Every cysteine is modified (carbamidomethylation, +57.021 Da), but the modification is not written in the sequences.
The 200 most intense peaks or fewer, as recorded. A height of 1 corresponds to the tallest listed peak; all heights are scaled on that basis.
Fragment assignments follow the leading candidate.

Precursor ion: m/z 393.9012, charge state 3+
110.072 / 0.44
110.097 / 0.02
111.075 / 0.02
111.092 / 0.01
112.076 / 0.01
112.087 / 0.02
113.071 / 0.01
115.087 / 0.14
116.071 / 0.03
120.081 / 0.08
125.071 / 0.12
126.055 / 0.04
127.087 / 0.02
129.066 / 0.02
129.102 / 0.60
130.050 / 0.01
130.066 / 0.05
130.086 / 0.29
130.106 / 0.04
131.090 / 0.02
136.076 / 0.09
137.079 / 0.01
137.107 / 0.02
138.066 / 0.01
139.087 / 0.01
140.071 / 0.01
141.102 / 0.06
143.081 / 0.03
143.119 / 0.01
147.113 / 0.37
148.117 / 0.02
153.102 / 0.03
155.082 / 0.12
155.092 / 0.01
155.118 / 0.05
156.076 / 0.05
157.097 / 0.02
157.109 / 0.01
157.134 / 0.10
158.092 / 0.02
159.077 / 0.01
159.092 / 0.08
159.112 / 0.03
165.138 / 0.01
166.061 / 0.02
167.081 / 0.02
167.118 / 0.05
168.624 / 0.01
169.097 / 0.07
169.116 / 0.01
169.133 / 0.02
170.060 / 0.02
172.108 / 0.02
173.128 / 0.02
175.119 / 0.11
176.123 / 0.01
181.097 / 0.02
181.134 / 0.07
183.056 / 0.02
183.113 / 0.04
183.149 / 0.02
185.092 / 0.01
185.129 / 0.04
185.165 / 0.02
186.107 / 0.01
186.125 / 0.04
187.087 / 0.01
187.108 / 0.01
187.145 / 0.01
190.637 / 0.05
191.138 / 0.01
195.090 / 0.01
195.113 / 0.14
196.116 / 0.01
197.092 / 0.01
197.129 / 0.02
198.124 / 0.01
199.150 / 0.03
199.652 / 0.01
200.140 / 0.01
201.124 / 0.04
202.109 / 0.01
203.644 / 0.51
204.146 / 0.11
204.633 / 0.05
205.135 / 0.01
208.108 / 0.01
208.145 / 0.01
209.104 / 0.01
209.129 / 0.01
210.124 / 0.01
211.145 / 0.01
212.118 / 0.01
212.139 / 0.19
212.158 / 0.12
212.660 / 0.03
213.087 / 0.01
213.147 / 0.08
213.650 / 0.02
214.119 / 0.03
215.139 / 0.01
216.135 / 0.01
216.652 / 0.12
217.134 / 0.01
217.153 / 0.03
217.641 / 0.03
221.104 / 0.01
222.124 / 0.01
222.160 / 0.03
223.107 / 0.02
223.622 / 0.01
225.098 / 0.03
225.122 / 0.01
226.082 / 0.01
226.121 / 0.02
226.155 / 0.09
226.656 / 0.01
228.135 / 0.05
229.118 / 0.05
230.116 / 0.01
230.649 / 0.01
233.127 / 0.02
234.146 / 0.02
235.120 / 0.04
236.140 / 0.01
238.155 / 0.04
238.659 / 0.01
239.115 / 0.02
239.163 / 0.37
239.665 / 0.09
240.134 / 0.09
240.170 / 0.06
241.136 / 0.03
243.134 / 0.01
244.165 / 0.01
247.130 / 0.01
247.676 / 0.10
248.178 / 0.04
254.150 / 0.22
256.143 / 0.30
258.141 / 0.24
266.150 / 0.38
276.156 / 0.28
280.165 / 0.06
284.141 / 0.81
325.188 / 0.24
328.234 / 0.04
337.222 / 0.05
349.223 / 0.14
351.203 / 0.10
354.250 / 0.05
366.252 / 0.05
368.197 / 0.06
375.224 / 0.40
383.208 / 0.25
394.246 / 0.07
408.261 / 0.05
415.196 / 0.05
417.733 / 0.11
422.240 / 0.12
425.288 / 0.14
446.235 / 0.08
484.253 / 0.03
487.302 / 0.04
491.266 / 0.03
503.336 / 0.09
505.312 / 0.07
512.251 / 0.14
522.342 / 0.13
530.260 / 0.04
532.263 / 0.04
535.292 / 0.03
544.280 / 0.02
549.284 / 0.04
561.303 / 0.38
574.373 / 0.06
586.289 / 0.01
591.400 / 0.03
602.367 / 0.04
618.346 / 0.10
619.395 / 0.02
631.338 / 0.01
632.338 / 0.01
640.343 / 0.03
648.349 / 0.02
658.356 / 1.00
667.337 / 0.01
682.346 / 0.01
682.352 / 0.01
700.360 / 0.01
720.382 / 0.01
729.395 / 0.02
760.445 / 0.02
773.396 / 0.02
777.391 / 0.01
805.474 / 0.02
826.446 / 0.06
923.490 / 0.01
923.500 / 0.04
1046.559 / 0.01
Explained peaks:
ion	m/z
b2(2+)	129.102
y1-NH3	130.086
y1-NH3 M+1	131.090
y1	147.113
y1 M+1	148.117
immonium W	159.092
b3-H2O(2+)	168.624
b3-NH3(2+)	169.116
b4-NH3(2+)	217.641
b4(2+)	226.155
b4(2+) M+1	226.656
b2-NH3	240.170
int. PPA	266.150
y2	276.156
b3-NH3	337.222
y9(3+)	351.203
b3	354.250
y3	375.224
int. PWV	383.208
int. KPPA	394.246
int. WVE	415.196
b5-NH3	505.312
int. PWVE	512.251
b5	522.342
y4-NH3	544.280
int. PPAPW	549.284
y4	561.303
a6	591.400
b6-NH3	602.367
b6	619.395
y5-H2O	640.343
int. PPAPWV	648.349
y5	658.356
y6	729.395
b7	805.474
y7	826.446
y8	923.500
Possible identities: {"KKPPAPWVEK": "almost certain, 99%"}
Modifications: none; Calculated monoisotopic mass: 1178.6812 Da; Error: +0.5 ppm; Observed mass: 1178.682 Da; Order not fixed by the main ion series: none

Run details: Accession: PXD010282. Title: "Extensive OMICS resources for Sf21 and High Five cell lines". Organisms in this study: Spodoptera frugiperda and Trichoplusia ni. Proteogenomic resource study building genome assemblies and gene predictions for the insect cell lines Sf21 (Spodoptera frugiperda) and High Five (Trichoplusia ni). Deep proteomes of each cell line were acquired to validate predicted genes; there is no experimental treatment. Sample conditions: strain: Sf21; material: cells; extract: tryptic peptides, high pH reversed-phase prefractionated; method: MaxQuant Andromeda peak list, HCD FTMS. Cleaved with trypsin. Charge deconvolution was applied to those fragments whose charge was readable.